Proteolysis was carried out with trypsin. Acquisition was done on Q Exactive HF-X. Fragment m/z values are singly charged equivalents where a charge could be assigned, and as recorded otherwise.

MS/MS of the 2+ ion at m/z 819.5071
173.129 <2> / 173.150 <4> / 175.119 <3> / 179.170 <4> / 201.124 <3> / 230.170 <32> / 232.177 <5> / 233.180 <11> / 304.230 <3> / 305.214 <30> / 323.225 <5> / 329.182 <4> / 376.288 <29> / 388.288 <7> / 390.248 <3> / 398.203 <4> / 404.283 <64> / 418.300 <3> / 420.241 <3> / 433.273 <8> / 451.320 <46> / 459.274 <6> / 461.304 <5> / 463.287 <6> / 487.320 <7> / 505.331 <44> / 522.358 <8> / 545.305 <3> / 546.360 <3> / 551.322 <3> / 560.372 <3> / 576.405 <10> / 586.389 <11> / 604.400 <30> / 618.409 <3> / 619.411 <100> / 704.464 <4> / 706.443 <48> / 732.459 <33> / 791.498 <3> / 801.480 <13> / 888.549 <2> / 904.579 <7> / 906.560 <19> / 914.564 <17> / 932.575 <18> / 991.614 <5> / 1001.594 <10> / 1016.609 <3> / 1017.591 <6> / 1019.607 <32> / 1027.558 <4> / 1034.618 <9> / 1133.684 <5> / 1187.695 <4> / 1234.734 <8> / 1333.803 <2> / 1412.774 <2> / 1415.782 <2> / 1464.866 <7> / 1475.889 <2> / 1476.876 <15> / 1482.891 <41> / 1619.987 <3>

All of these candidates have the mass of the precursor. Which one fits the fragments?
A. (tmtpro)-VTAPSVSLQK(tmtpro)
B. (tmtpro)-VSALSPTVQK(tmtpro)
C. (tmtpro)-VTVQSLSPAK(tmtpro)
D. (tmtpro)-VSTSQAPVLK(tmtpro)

Candidate C. b and y ions matched: 6 for A, 4 for B, 15 for C and 4 for D.

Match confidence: 99%
Fragment matches:
mz,ion
451.320,y1 +K(tmtpro)
522.358,y2 +A
619.411,y3 +P
706.443,y4 +S
906.560,y6 +SL
1034.618,y7 +Q
1133.684,y8 +V
1234.734,y9 +T
404.283,b1 +(tmtpro)-V
505.331,b2 +T
604.400,b3 +V
732.459,b4 +Q
932.575,b6 +SL
1019.607,b7 +S
1187.695,b9 +PA
888.549,y6-H2O
1016.609,y7-H2O
1017.591,y7-NH3
487.320,b2-H2O
586.389,b3-H2O
801.480,b5-H2O
914.564,b6-H2O
1001.594,b7-H2O
376.288,a1
576.405,a3
704.464,a4
904.579,a6
991.614,a7
173.129,internal-TV-CO
201.124,internal-TV
329.182,internal-TVQ
305.214,cleaved tag